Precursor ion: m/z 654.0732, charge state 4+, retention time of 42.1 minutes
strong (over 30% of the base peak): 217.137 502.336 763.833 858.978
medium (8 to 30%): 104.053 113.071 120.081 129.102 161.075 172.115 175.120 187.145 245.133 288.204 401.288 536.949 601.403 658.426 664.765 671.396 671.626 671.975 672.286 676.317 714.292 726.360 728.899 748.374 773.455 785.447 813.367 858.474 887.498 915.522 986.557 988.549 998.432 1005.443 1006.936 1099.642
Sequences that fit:
  GMDKMLVDDLGDVVVTNDGVTILR plus a calcium ion in place of two protons (+37.947 Da), site not determined, 90%
Assignments: {"M immonium": 104.05, "a2+": 161.08, "y1+": 175.12, "int. ML-CO": 217.14, "int. ML": 245.13, "y2+": 288.20, "y3+": 401.29, "y4+": 502.34, "y5+": 601.40, "y6+": 658.43, "b12++": 664.77, "b6+": 676.32, "b13++": 714.29, "y14++": 748.37, "b14++": 763.83, "y7+": 773.46, "b15++": 813.37, "y8+": 887.50, "y9+": 988.55, "b19-NH3++": 998.43, "b9+": 1005.44, "b19++": 1006.94}

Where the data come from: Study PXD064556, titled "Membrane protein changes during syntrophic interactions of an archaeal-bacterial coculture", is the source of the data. Species in the dataset: Nitratidesulfovibrio vulgaris str. Hildenborough and Methanococcus maripaludis S2. Recorded for this sample: treatment: monoculture; material: whole cells; medium: CCMA medium, anaerobic, 37 °C; time: stationary phase. Proteins were proteolysed with trypsin. Instrument: Orbitrap Exploris 480, HCD.